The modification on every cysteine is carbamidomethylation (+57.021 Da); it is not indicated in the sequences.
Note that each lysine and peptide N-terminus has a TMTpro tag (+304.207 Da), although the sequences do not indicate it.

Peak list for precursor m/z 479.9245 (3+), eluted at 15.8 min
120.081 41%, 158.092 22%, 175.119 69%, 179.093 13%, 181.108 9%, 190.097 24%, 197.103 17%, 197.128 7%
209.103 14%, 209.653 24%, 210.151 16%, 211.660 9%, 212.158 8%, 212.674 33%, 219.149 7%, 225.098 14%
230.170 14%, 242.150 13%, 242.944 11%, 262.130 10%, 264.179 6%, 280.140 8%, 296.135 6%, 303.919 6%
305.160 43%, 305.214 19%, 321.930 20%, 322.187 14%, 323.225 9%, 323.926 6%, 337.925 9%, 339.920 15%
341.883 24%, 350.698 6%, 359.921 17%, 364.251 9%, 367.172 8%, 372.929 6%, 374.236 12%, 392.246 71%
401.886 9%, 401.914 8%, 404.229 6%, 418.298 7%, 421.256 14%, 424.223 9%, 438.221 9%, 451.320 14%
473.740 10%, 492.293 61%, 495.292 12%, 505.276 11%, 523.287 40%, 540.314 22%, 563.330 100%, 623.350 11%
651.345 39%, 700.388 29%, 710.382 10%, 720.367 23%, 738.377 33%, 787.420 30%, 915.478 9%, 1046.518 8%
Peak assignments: 120.08 -> Imm-F | 158.09 -> y1-NH3 | 175.12 -> y1 | 181.11 -> HA-CO internal | 197.10 -> SH-CO internal | 209.10 -> HA internal | 225.10 -> SH internal | 242.15 -> AAV internal | 280.14 -> HAA internal | 296.14 -> SHA internal | 305.16 -> y2-NH3 | 305.21 -> whole tag | 322.19 -> y2 | 350.70 -> y6²⁺ | 364.25 -> a1 | 367.17 -> SHAA internal | 392.25 -> b1 | 404.23 -> y3-NH3 | 421.26 -> y3 | 438.22 -> b5²⁺ | 473.74 -> b6²⁺ | 492.29 -> y4 | 495.29 -> a2 | 505.28 -> b2-H2O | 523.29 -> b2 | 563.33 -> y5 | 623.35 -> a3 | 651.35 -> b3 | 700.39 -> y6 | 710.38 -> a4 | 720.37 -> b4-H2O | 738.38 -> b4 | 787.42 -> y7 | 915.48 -> y8 | 1046.52 -> y9
Leading candidate: SMQSHAAVFR (confidence 0.99)
PTMs: only the fixed ones
Elemental formula: C56[13C]7H101N17[15N]2O17S
Calculated monoisotopic mass: 1436.7519 Da
Precursor mass error: -0.2 ppm
Bonds covered: 9 of 9
Protein: Succinate dehydrogenase [ubiquinone] flavoprotein subunit, mitochondrial (Sdha, Q920L2)
Residues: 510-519
Precursor neutral mass: 1436.752 Da

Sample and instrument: The sample under study is from Rattus norvegicus. Sample details: material: whole brain. The proteins underwent trypsin digestion. Spectra from Orbitrap Fusion, fragmentation method HCD.